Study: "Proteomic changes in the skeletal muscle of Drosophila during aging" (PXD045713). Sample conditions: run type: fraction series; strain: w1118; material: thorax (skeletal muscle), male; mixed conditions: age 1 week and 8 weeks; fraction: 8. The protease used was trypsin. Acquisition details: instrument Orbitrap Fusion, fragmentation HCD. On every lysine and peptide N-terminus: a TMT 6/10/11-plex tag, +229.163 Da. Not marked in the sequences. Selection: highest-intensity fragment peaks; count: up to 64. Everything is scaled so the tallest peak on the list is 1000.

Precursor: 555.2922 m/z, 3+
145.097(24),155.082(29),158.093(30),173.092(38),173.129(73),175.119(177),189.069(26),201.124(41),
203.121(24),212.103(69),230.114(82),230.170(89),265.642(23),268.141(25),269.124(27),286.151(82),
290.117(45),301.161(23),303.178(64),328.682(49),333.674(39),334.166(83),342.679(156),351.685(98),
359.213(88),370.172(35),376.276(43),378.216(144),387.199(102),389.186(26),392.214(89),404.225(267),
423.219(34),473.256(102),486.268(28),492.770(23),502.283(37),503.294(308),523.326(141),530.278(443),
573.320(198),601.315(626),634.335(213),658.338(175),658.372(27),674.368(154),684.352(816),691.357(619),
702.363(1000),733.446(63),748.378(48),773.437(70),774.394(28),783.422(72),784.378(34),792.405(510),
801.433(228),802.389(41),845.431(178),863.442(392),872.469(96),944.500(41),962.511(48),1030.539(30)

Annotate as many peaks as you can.
| m/z | ion |
|---|---|
| 175.119 | y1+ |
| 303.178 | y2+ |
| 404.225 | y3+ |
| 503.294 | y4+ |
| 634.335 | y5+ |
| 691.357 | y6+ |
| 792.405 | y7+ |
| 863.442 | y8+ |
| 962.511 | y9+ |
| 359.213 | b1+ |
| 473.256 | b2+ |
| 530.278 | b3+ |
| 601.315 | b4+ |
| 702.363 | b5+ |
| 801.433 | b6+ |
| 872.469 | b7+ |
| 1030.539 | b9+ |
| 158.093 | y1-NH3+ |
| 286.151 | y2-NH3+ |
| 387.199 | y3-NH3+ |
| 486.268 | y4-NH3+ |
| 774.394 | y7-H2O+ |
| 845.431 | y8-H2O+ |
| 423.219 | y8-H2O++ |
| 944.500 | y9-H2O+ |
| 684.352 | b5-H2O+ |
| 783.422 | b6-H2O+ |
| 502.283 | a3+ |
| 573.320 | a4+ |
| 674.368 | a5+ |
| 773.437 | a6+ |
| 145.097 | int. AT-CO |
| 155.082 | int. AT-H2O |
| 173.092 | int. AT |
| 173.129 | int. TV-CO |
| 189.069 | int. GM |
| 201.124 | int. TV |
| 212.103 | int. TQ-H2O |
| 230.114 | int. TQ |
| 290.117 | int. TGM |
| 389.186 | int. TGMV |
| 230.170 | tag ion |

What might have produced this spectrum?
ENGATVATGMVTQR
Certainty: confident, 99%

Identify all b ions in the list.
b1, b2, b3, b4, b5, b6, b7 and b9.

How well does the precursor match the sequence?
The error is -0.9 ppm relative to the theoretical m/z of 555.2927.